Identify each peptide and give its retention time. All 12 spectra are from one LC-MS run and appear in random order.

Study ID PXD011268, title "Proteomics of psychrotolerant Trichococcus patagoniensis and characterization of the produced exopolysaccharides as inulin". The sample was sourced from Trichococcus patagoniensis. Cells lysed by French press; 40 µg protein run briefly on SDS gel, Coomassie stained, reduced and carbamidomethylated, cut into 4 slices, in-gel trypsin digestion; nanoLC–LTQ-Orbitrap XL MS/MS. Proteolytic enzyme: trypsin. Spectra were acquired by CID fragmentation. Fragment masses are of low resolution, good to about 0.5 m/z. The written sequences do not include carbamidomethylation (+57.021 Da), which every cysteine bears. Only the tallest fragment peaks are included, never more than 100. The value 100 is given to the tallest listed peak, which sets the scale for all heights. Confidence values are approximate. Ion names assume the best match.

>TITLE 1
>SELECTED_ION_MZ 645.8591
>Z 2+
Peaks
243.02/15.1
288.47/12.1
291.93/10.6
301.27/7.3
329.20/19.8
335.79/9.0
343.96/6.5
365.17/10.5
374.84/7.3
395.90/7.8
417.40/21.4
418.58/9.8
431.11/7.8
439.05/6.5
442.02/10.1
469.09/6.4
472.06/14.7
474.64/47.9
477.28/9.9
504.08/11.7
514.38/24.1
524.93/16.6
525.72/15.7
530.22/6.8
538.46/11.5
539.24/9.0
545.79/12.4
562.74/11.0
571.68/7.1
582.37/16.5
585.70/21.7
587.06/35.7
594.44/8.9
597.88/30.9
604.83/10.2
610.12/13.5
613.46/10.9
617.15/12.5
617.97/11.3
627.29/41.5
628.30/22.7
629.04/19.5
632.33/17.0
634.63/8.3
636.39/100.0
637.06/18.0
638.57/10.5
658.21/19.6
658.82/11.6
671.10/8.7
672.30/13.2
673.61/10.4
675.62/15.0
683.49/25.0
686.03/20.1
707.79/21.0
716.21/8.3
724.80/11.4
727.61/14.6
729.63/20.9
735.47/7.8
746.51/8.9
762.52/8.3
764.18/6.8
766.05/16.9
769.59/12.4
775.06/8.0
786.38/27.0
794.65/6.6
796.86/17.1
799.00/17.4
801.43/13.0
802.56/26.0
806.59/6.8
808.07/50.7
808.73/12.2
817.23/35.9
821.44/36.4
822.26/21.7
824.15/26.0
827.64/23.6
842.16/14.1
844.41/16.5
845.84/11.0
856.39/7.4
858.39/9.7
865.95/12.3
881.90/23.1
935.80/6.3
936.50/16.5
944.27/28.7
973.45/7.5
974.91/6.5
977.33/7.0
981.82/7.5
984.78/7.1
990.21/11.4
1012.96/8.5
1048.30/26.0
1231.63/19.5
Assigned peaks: 587.06 = y5+; 658.21 = y6+; 786.38 = y7+; 1048.30 = y9+; 243.02 = b2+; 817.23 = b7+; 856.39 = b8-H2O+; 636.39 = prec-H2O++
Top hit: EIVYQALGELR, 0.99
tR = 37.2 min

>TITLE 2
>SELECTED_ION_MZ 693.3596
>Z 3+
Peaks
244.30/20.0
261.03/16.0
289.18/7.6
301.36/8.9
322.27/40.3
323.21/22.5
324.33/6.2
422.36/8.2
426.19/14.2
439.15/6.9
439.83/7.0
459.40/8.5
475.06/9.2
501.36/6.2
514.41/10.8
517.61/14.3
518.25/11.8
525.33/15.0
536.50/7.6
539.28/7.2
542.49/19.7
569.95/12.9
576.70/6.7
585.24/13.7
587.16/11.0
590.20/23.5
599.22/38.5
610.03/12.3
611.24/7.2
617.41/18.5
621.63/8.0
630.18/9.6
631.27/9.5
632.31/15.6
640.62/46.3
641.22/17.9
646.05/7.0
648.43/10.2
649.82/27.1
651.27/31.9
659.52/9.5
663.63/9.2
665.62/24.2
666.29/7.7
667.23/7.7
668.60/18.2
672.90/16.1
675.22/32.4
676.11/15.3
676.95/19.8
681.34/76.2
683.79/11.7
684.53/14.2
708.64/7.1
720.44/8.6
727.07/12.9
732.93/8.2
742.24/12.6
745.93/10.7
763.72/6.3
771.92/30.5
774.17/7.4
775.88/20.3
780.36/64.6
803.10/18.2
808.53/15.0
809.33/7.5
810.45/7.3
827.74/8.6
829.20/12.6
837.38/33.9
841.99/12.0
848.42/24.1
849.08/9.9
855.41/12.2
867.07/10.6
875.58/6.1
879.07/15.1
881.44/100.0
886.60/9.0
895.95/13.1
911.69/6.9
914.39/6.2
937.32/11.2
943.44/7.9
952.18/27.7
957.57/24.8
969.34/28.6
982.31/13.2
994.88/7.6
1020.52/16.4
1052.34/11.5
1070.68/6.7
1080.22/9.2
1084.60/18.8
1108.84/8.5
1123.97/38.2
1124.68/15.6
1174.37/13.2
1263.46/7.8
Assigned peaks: 651.27 = y5+; 780.36 = y6+; 881.44 = y7+; 514.41 = b4+; 1084.60 = b9+; 599.22 = b10++; 649.82 = b11++; 771.92 = b13++; 518.25 = y4-H2O+; 943.44 = b16-H2O++
Top hit: FPIRVELNDLTEDDFVR, 0.99
tR = 44.0 min

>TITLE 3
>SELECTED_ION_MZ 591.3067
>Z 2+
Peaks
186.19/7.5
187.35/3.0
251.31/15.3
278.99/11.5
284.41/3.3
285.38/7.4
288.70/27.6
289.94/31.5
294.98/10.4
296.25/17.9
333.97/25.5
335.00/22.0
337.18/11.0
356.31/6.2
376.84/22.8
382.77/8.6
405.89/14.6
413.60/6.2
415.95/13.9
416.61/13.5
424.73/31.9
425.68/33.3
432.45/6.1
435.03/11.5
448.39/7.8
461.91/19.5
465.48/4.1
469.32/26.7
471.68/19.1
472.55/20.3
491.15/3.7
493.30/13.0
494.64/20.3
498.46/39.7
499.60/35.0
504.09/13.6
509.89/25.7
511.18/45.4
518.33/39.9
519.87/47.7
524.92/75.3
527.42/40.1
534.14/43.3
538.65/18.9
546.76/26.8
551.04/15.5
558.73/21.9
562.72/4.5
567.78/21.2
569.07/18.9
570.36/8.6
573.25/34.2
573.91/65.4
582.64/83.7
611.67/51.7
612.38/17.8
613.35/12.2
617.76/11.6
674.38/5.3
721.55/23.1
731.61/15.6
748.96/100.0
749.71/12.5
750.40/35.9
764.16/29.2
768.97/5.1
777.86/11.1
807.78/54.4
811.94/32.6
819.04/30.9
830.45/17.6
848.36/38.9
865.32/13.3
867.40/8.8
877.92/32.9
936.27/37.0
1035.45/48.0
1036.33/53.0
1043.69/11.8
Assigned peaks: 511.18 = y5+; 612.38 = y6+; 848.36 = y8+; 424.73 = y8++; 498.46 = y9++; 333.97 = b3+; 865.32 = b8+; 936.27 = b9+; 1035.45 = b10+; 518.33 = b10++
Top hit: DAFVHTHGAVK, 0.99
tR = 12.2 min

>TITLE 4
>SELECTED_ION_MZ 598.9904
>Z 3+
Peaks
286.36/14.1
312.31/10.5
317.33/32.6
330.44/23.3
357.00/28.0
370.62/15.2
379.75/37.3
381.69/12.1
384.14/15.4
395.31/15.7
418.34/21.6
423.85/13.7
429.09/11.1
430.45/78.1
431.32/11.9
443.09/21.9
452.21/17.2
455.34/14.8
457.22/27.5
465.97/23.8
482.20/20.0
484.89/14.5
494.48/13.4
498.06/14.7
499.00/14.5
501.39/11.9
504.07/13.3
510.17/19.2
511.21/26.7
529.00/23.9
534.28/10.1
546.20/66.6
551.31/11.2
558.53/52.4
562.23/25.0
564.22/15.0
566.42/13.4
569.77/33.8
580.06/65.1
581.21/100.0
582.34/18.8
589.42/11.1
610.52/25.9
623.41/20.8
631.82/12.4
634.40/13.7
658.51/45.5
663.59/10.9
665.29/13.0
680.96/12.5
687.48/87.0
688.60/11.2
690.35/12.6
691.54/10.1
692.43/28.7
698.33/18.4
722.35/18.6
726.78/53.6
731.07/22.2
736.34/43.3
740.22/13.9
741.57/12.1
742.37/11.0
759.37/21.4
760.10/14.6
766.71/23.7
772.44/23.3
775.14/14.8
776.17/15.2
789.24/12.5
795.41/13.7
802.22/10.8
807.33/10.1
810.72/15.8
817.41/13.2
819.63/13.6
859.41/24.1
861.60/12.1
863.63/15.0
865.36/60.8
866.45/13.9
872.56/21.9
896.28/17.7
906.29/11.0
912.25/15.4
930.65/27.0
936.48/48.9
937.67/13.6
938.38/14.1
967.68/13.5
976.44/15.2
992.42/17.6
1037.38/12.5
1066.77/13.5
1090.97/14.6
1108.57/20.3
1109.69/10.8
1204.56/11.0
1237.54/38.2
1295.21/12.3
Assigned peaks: 317.33 = y3+; 558.53 = y5+; 687.48 = y6+; 379.75 = y7++; 859.41 = y8+; 930.65 = y9+; 465.97 = y9++; 589.42 = b5+; 736.34 = b6+; 865.36 = b7+; 936.48 = b8+; 1108.57 = b10+; 1237.54 = b11+; 740.22 = b13++; 430.45 = y4+ or y8++; 688.60 = y6+ M+1; 866.45 = b7+ M+1; 937.67 = b8+ M+1; 1109.69 = b10+ M+1
Top hit: FLRDGFEATAEKLAAR, 0.99
tR = 32.8 min

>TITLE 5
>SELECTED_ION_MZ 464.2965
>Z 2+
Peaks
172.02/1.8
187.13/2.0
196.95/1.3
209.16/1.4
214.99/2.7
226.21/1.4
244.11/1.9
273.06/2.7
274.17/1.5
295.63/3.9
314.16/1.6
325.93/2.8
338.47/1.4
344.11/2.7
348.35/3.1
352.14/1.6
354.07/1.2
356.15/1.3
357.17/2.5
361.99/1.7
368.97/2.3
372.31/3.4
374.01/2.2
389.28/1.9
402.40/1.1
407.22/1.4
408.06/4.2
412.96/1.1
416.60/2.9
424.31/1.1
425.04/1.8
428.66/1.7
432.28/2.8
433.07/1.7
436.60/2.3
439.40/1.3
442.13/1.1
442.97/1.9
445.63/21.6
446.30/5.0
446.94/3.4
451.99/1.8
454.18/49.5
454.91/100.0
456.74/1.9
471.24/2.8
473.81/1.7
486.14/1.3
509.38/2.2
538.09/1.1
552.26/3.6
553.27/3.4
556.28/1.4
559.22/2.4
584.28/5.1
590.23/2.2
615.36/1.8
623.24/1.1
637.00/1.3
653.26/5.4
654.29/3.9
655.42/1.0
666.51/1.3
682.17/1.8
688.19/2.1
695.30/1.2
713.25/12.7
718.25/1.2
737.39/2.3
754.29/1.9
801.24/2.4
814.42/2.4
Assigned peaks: 372.31 = y3+; 471.24 = y4+; 584.28 = y5+; 713.25 = y6+; 357.17 = y6++; 814.42 = y7+; 214.99 = b2+; 344.11 = b3+; 454.18 = y4-NH3+; 454.91 = prec-H2O++
Top hit: LTELVKPK, 0.99
tR = 15.2 min

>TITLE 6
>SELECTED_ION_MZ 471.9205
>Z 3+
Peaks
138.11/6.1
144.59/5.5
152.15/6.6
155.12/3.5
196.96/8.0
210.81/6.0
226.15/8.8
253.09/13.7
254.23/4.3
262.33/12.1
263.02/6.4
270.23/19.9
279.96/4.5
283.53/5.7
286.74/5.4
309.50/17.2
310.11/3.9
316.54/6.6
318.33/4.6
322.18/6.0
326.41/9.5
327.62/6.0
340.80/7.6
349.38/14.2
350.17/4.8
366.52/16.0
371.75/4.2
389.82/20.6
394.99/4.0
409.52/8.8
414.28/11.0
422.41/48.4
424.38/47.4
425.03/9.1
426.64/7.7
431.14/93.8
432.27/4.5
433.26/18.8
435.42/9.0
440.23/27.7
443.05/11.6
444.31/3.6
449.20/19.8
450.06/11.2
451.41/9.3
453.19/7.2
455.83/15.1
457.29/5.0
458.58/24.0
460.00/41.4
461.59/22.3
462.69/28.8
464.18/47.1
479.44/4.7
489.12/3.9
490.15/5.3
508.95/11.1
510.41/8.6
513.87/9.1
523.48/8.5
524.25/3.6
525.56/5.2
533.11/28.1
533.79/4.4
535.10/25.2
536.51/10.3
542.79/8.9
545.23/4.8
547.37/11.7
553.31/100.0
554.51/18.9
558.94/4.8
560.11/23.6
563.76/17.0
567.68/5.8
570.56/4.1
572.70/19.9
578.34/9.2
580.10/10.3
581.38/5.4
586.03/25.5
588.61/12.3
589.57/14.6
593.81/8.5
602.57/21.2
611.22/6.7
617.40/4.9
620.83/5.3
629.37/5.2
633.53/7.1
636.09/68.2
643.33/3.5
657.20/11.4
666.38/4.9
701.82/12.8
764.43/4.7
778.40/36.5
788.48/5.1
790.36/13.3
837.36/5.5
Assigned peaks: 464.18 = y4+; 535.10 = y5+; 636.09 = y6+; 764.43 = y7+; 431.14 = y8++; 572.70 = y11++; 270.23 = b2+; 424.38 = b4+; 553.31 = b5+; 778.40 = b7+; 389.82 = b7++; 440.23 = b8++; 422.41 = y8-H2O++; 253.09 = b2-NH3+; 554.51 = b5+ M+1
Top hit: LRPGEPKTADSSR, 0.99
tR = 7.5 min

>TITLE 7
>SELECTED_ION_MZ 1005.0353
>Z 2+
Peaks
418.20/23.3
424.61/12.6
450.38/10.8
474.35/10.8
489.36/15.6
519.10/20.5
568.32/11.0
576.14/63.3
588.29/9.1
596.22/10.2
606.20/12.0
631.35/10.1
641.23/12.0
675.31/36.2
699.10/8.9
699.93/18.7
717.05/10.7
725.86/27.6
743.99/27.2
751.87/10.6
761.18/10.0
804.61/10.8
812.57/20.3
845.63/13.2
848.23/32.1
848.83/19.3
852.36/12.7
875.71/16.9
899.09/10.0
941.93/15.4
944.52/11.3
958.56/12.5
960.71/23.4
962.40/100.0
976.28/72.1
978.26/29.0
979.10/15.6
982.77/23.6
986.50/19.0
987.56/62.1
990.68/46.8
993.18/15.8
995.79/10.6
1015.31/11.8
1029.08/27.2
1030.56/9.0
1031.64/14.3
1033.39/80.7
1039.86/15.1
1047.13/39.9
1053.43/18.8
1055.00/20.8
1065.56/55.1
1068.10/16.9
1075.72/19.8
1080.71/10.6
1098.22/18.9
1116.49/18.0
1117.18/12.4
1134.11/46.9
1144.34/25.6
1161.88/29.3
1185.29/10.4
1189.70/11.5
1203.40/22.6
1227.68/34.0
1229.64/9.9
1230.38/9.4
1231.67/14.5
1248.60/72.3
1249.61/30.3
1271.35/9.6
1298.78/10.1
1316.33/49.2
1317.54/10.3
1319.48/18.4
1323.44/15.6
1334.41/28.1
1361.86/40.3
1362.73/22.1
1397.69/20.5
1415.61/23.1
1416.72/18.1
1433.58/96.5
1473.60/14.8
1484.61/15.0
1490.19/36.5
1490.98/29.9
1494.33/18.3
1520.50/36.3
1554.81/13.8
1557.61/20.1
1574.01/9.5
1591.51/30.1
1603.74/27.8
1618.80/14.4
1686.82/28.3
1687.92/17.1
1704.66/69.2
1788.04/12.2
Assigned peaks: 418.20 = y4+; 489.36 = y5+; 576.14 = y6+; 675.31 = y7+; 962.40 = y10+; 1033.39 = y11+; 1248.60 = y13+; 1361.86 = y14+; 1603.74 = y16+; 519.10 = b5+; 761.18 = b7+; 848.23 = b8+; 976.28 = b9+; 1047.13 = b10+; 1134.11 = b11+; 1334.41 = b13+; 1433.58 = b14+; 1520.50 = b15+; 1591.51 = b16+; 1704.66 = b17+; 1473.60 = y15-NH3+; 1203.40 = b12-H2O+; 1415.61 = b14-H2O+; 995.79 = prec-H2O++; 1249.61 = y13+ M+1; 1362.73 = y14+ M+1; 1416.72 = b14-H2O+ M+1
Top hit: NGSFLELSQASSIVSALTGK, 0.98
tR = 56.1 min

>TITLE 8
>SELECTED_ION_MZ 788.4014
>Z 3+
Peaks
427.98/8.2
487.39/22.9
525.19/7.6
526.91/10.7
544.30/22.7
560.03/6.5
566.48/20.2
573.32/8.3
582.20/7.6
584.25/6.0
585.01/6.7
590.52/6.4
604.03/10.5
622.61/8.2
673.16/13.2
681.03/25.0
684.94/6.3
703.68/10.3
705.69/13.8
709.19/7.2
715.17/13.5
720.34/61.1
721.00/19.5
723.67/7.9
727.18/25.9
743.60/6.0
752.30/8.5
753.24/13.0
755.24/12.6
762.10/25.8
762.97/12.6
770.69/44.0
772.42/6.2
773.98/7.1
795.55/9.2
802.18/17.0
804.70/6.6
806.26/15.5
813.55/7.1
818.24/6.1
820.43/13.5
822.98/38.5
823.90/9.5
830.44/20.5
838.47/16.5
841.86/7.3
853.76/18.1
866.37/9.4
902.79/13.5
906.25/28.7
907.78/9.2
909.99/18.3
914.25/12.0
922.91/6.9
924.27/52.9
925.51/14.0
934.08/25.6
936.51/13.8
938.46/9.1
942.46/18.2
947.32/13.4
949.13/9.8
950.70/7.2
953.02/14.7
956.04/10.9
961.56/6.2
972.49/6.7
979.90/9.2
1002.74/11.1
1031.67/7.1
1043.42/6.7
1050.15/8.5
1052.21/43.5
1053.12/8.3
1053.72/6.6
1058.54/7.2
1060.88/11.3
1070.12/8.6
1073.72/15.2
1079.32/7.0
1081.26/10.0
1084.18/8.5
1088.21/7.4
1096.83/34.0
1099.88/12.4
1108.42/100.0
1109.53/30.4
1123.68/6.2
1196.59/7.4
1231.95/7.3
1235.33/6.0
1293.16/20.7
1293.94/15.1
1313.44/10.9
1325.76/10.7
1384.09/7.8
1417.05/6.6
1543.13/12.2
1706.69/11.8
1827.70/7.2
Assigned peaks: 487.39 = y4+; 544.30 = y5+; 820.43 = y7+; 720.34 = y12++; 770.69 = y13++; 806.26 = y14++; 841.86 = y15++; 979.90 = y17++; 1053.72 = y18++; 1096.83 = y19++; 681.03 = b6+; 752.30 = b7+; 822.98 = b8+; 924.27 = b9+; 1313.44 = b12+; 772.42 = b14++; 1706.69 = b15+; 853.76 = b15++; 1002.74 = b18++; 1052.21 = b19++; 1043.42 = b19-H2O++; 1099.88 = b20-H2O++; 906.25 = b9-H2O+ or y16++; 823.90 = b8+ M+1
Top hit: AVSFFEAATPEYTEYIGQVIK, 0.99
tR = 50.6 min

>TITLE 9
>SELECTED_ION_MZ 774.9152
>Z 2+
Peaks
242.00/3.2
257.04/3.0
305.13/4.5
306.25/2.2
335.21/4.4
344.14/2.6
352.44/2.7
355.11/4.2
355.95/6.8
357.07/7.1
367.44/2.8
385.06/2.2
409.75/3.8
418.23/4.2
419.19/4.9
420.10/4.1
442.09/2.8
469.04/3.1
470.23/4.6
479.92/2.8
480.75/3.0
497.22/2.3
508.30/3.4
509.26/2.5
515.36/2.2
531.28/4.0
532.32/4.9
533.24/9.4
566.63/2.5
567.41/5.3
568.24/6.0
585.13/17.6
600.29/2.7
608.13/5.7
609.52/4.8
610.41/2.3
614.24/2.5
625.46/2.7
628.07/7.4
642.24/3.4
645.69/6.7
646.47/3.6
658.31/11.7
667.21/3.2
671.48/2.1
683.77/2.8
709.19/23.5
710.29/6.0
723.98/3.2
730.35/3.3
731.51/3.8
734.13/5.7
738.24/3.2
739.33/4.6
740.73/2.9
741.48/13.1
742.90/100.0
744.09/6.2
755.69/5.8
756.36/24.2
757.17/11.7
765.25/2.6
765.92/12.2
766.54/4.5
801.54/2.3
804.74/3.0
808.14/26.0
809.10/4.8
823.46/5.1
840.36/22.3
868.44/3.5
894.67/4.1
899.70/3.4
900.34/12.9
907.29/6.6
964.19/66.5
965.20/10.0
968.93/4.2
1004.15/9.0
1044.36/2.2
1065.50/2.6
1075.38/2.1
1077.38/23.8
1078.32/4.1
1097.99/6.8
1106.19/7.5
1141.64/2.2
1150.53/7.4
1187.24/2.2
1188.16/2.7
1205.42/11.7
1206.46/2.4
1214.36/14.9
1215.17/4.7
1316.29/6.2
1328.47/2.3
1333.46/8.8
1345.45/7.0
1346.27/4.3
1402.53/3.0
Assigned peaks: 709.19 = y7+; 808.14 = y8+; 907.29 = y9+; 964.19 = y10+; 1077.38 = y11+; 1205.42 = y12+; 1333.46 = y13+; 344.14 = b3+; 585.13 = b5+; 642.24 = b6+; 741.48 = b7+; 840.36 = b8+; 1044.36 = b10+; 1214.36 = b12+; 1345.45 = b13+; 1402.53 = b14+; 568.24 = b5-NH3+; 1328.47 = b13-NH3+; 614.24 = a6+; 765.92 = prec-H2O++; 710.29 = y7+ M+1; 809.10 = y8+ M+1; 965.20 = y10+ M+1; 1078.32 = y11+ M+1; 1206.46 = y12+ M+1; 1215.17 = b12+ M+1; 1346.27 = b13+ M+1
Top hit: SKQQIGVVGM(ox)AVMGK, 0.99
tR = 22.4 min

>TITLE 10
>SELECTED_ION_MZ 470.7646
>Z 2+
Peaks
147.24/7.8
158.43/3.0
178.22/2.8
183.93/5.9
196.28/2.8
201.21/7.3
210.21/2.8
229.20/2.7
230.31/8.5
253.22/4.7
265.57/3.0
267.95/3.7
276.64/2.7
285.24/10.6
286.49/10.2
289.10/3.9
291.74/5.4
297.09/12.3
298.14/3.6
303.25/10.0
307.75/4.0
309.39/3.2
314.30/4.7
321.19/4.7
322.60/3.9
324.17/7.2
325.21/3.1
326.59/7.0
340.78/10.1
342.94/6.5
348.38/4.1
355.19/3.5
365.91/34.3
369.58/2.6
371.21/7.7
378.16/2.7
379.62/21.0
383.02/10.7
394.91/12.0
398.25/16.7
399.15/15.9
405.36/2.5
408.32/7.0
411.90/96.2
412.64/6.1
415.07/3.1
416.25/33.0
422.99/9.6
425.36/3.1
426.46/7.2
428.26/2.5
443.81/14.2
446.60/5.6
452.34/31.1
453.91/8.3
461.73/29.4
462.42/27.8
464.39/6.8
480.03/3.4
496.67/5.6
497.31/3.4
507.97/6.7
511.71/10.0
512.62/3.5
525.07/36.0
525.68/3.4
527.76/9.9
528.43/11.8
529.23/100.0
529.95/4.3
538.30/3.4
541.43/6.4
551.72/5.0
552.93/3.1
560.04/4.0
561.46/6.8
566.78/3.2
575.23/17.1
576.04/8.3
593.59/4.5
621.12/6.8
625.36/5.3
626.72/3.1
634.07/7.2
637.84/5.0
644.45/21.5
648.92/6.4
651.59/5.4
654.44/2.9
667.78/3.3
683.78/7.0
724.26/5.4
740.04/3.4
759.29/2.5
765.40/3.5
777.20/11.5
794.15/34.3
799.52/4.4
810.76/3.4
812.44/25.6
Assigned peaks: 303.25 = y2+; 416.25 = y3+; 529.23 = y4+; 644.45 = y5+; 379.62 = y6++; 297.09 = b3+; 411.90 = b4+; 525.07 = b5+; 794.15 = b7+; 285.24 = y2-H2O+; 398.25 = y3-H2O+; 812.44 = y7-NH3+; 394.91 = b4-NH3+; 777.20 = b7-NH3+; 461.73 = prec-H2O++
Top hit: (pyro)-QANDILRK, 0.99
tR = 19.2 min

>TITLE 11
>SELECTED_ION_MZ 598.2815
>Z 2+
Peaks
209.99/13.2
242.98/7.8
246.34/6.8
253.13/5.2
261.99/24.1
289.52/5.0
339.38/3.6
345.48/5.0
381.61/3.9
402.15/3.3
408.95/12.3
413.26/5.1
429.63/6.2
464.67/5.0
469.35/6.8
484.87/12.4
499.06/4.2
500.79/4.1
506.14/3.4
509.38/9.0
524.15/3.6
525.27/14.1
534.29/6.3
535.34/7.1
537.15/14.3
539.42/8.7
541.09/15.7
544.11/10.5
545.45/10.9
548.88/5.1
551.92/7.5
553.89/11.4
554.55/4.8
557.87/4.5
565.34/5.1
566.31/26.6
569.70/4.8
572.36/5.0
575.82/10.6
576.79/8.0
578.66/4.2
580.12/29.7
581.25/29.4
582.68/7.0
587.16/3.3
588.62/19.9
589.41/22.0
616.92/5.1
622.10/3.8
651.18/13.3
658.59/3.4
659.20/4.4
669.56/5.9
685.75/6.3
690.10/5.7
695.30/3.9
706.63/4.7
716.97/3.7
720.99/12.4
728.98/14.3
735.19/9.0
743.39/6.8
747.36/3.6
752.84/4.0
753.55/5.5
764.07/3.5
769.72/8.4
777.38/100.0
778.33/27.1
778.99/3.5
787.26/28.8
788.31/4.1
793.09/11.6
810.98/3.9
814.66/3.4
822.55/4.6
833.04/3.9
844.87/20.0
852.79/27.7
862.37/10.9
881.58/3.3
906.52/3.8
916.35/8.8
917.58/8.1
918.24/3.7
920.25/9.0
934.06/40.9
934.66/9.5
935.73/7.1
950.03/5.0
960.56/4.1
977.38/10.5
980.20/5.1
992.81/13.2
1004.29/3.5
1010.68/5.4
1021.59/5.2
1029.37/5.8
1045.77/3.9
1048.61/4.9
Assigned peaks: 545.45 = y5+; 787.26 = y8+; 934.06 = y9+; 541.09 = y10++; 261.99 = b2+; 408.95 = b3+; 580.12 = b5+; 651.18 = b6+; 916.35 = y9-H2O+; 862.37 = b8-NH3+; 1004.29 = b10-NH3+; 589.41 = prec-H2O++; 788.31 = y8+ M+1
Top hit: NM(ox)FGNADLAAR, 0.99
tR = 20.6 min

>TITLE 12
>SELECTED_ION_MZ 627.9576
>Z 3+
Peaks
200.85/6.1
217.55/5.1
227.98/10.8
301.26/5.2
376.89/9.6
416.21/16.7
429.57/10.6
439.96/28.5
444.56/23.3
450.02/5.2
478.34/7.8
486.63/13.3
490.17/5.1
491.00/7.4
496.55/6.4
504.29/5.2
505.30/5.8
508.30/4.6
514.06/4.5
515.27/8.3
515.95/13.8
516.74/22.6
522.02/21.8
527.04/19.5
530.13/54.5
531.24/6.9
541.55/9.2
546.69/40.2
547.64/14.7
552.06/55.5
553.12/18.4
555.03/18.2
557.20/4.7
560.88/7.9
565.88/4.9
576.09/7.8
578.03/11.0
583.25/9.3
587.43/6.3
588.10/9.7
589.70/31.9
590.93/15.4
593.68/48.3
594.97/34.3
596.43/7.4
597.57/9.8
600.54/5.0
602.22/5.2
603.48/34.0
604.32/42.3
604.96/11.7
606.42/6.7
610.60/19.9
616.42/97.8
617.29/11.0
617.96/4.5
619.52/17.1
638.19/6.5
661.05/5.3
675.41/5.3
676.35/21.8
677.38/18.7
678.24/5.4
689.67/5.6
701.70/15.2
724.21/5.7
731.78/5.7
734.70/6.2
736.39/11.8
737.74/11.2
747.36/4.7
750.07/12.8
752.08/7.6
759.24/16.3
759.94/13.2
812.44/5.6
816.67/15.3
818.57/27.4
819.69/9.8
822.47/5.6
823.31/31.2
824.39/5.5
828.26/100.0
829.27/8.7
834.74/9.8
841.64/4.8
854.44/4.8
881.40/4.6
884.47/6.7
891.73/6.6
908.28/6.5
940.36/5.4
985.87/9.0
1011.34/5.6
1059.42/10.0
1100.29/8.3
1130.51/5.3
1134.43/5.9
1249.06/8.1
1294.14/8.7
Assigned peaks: 504.29 = y4+; 619.52 = y5+; 676.35 = y6+; 823.31 = y7+; 1130.51 = y10+; 565.88 = y10++; 759.24 = y13++; 828.26 = y14++; 884.47 = y15++; 227.98 = b2+; 376.89 = b6++; 1059.42 = b9+; 530.13 = b9++; 603.48 = b10++; 747.36 = b13++; 854.44 = b15++; 439.96 = b8-H2O++; 594.97 = b10-H2O++; 824.39 = y7+ M+1
Top hit: NIHYSHSGYFGDDITR, 0.99
tR = 23.8 min